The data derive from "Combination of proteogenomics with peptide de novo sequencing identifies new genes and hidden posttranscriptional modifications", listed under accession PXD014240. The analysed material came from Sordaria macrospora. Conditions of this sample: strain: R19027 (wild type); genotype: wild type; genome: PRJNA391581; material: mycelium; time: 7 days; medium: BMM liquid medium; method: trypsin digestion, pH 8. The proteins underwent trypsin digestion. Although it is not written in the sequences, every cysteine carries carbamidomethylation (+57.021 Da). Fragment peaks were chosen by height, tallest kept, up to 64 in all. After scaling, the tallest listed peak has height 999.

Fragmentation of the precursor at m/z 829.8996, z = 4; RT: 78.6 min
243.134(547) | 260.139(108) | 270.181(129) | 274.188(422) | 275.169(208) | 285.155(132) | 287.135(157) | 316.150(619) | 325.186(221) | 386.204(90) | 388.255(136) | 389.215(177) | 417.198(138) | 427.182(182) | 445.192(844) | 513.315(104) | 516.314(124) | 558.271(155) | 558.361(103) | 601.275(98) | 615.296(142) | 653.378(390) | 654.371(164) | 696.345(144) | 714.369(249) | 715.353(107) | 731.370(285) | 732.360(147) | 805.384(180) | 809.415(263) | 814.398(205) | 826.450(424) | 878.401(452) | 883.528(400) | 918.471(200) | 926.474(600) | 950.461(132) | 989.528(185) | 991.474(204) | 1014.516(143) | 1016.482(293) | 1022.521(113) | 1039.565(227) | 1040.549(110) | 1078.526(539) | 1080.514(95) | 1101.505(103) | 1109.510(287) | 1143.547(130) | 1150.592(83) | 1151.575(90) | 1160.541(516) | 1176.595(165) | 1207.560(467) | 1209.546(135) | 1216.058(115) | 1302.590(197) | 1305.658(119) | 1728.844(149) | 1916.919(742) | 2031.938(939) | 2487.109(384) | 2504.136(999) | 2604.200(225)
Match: SDLEIGVVGQTWDSTFEFEHLGTDHGALQK (confident, 99%)
Calculated mass: 3315.5684 Da; Mass error: +0.3 ppm; Bond coverage: 18 of 29; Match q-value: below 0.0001; Protein's organism: Sordaria macrospora; Order taken from the database: S1-L3, G9-T11, S14-T15, F16-F18, G22-D24, G26-A27, Q29-K30
Peak annotations: 2504.136 -> y22 | 2031.938 -> y18 | 445.192 -> b4 | 1916.919 -> y17 | 316.150 -> b3 | 926.474 -> y9 | 243.134 -> int. LE | 653.378 -> y6 | 2487.109 -> y22-NH3 | 1016.482 -> y18²⁺ | 1109.510 -> y19²⁺ | 714.369 -> b7 | 1039.565 -> y10 | 275.169 -> y2 | 427.182 -> b4-H2O | 1176.595 -> y11 | 287.135 -> int. GQT | 558.271 -> b5 | 1728.844 -> y15 | 696.345 -> b7-H2O | 615.296 -> b6 | 417.198 -> a4 | 388.255 -> y3 | 285.155 -> int. VGQ | 950.461 -> y17-NH3²⁺ | 270.181 -> int. IGV | 516.314 -> y5 | 1305.658 -> y12 | 1216.058 -> b22-NH3²⁺ | 1022.521 -> y10-NH3 | 386.204 -> int. VGQT